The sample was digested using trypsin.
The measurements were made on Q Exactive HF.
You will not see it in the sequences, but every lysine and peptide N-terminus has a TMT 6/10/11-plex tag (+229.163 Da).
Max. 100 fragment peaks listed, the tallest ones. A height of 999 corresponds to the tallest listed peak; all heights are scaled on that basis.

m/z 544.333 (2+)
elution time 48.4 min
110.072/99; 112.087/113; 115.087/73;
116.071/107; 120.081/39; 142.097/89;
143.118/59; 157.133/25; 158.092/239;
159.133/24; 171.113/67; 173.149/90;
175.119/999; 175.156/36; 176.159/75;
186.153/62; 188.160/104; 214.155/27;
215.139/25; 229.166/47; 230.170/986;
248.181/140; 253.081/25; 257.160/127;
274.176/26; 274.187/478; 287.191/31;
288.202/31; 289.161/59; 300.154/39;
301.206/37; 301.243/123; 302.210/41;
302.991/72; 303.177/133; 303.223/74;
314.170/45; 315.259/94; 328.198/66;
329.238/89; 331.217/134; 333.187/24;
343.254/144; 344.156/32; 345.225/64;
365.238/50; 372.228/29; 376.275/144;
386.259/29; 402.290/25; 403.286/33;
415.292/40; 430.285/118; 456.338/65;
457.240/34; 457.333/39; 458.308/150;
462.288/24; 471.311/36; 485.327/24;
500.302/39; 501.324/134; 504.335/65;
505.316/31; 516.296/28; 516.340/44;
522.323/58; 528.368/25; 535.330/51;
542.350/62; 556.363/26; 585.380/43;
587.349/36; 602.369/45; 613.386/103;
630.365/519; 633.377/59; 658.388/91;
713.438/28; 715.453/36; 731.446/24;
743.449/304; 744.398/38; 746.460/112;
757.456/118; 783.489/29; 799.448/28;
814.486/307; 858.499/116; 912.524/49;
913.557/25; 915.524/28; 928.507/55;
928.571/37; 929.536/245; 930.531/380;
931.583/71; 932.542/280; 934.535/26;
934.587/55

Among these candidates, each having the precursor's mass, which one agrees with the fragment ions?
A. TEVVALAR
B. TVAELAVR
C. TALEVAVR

Option B. How many b and y ions does each candidate match? 6 for A, 14 for B and 8 for C.

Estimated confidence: 99%
Peak labels: 175.119 [y1], 274.187 [y2], 345.225 [y3], 458.308 [y4], 587.349 [y5], 658.388 [y6], 757.456 [y7], 331.217 [b1], 430.285 [b2], 501.324 [b3], 630.365 [b4], 743.449 [b5], 814.486 [b6], 913.557 [b7], 158.092 [y1-NH3], 257.160 [y2-NH3], 328.198 [y3-NH3], 303.223 [a1], 402.290 [a2], 602.369 [a4], 715.453 [a5], 535.330 [precursor-H2O++], 300.154 [int VAE], 314.170 [int AEL], 112.087 [immonium R-NH3], 230.170 [whole tag]